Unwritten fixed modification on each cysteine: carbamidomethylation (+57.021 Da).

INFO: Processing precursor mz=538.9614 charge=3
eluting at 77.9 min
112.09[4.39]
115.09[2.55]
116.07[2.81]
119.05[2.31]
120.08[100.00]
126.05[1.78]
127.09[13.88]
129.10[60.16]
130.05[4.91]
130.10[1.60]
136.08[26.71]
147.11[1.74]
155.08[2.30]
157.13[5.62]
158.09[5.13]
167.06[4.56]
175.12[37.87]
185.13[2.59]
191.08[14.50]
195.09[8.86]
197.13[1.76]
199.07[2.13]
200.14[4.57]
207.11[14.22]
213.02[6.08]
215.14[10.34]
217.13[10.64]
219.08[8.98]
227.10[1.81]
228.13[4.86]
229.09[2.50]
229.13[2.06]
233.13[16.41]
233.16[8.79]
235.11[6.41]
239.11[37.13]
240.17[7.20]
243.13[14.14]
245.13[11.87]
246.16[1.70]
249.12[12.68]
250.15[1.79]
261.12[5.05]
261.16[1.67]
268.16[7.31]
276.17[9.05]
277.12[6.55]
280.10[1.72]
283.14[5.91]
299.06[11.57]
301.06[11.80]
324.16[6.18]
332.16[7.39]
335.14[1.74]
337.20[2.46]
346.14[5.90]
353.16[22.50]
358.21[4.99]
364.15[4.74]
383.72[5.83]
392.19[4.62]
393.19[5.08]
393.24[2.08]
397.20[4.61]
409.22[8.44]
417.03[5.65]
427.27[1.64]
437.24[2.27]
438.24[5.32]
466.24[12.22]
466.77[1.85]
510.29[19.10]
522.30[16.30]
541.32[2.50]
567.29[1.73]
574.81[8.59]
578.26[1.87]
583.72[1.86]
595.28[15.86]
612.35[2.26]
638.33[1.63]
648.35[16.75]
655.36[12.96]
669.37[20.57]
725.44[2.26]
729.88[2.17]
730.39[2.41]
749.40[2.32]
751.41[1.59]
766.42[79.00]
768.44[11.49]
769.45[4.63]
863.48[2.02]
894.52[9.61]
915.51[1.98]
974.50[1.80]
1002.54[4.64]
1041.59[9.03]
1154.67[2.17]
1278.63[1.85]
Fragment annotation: 120.08 Imm-F; 766.42 y6; 175.12 y1; 136.08 Imm-Y; 669.37 y5; 510.29 b5-CH4SO; 522.30 y4; 191.08 a2; 894.52 y7; 1041.59 y8; 219.08 b2; 409.22 y3; 332.16 b3; 268.16 b3-CH4SO; 383.72 y6^2; 158.09 y1-NH3; 358.21 PFI internal; 392.19 y3-NH3; 397.20 b4-CH4SO; 112.09 Imm-R-NH3; 749.40 y6-NH3; 155.08 b2-CH4SO; 1154.67 y9; 229.13 y2-NH3; 246.16 y2
Peptide: M[+15.9949]ALELFKPFIYAR
Estimated confidence: 99%
Molecular formula: C78H119N17O18S; Calculated mass: 1613.8640 Da; Error: -1.0 ppm; Explained intensity: 44%; Cleavages seen: 11 of 12; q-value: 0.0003; Residues the ladder does not order: M1-A2

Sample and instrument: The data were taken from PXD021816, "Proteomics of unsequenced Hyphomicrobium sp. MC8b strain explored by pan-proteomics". Taxonomy: Hyphomicrobium sp. MC8b. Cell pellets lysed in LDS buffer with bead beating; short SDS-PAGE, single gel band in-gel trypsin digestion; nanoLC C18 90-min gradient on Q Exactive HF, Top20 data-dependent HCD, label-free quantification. Sample conditions: strain: MC8b; material: cells; medium: mineral minimal medium; time: exponential phase; genome: PRJEB40967. Peptides were produced with trypsin as the protease. For these measurements the instrument was Q Exactive HF.